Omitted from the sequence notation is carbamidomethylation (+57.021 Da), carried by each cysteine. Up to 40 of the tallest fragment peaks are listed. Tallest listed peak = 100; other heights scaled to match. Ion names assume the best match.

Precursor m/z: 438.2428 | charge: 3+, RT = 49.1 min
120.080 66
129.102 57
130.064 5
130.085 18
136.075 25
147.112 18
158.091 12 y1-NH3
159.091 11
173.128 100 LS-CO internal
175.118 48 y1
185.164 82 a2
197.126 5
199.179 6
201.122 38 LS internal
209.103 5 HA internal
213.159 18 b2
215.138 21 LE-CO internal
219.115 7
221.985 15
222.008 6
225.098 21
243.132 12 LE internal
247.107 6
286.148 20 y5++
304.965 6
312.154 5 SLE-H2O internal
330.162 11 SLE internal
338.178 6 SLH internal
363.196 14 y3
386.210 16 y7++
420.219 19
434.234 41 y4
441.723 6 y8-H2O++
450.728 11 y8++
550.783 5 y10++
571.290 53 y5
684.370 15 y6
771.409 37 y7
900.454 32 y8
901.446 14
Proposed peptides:
#1 VLSLESLHASTR [high, 99%]
PTMs: none; Chemical formula: C56H97N17O19; Calculated monoisotopic mass: 1311.7147 Da; Cleavages seen: 8 of 11; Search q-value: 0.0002; Protein: Intermembrane lipid transfer protein VPS13B (Vps13b, Q80TY5); Species: Mus musculus; Neutral mass: 1311.707 Da; Order not shown by the fragments: V1-L2, S3-L4, S10-T11

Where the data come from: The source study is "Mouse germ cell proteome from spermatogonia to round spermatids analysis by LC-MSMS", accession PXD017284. The analysed material came from Mus musculus. Proteomic profiling of mouse male germ cells isolated at nine sub-stages of spermatogenesis, from spermatogonia through meiosis to round spermatids. Each sample's peptides were split into five high-pH fractions and each fraction was analysed three times. Recorded for this sample: material: male germ cells; fraction: fraction 4. The peptides come from proteins digested with trypsin. Acquired on Q Exactive HF with HCD.